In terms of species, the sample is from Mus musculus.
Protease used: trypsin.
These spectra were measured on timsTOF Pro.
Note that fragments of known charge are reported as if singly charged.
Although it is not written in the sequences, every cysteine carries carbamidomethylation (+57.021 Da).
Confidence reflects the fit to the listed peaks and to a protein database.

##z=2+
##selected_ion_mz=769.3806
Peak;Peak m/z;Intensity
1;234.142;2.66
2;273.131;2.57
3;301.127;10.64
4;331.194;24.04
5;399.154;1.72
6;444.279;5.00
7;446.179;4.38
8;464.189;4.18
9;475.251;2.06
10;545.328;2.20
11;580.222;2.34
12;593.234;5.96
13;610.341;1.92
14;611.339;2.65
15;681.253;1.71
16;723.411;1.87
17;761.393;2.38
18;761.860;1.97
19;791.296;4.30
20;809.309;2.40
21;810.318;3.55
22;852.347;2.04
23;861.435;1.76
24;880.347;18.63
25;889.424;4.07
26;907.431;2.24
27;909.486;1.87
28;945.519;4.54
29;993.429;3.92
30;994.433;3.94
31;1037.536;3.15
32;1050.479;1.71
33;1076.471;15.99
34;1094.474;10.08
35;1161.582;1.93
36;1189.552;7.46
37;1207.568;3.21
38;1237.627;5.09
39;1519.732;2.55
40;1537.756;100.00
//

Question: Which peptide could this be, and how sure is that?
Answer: HYYESEALTIPSK
Probability correct: 0.99
Runners-up: none close

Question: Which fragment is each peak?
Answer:
mz,ion
234.14,y2
331.19,y3
444.28,y4
545.33,y5
945.52,y9
1237.63,y11
301.13,b2
464.19,b3
593.23,b4
809.31,b6
880.35,b7
993.43,b8
1094.47,b9
1207.57,b10
446.18,b3-H2O
791.30,b6-H2O
1076.47,b9-H2O
1189.55,b10-H2O
273.13,a2
852.35,a7
1537.76,precursor
994.43,b8 iso1

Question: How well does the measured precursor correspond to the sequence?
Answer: The theoretical m/z is 769.3803, which gives an error of +0.4 ppm.

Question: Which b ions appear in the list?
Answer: b2, b3, b4, b6, b7, b8, b9 and b10.

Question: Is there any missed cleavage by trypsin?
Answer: None were missed.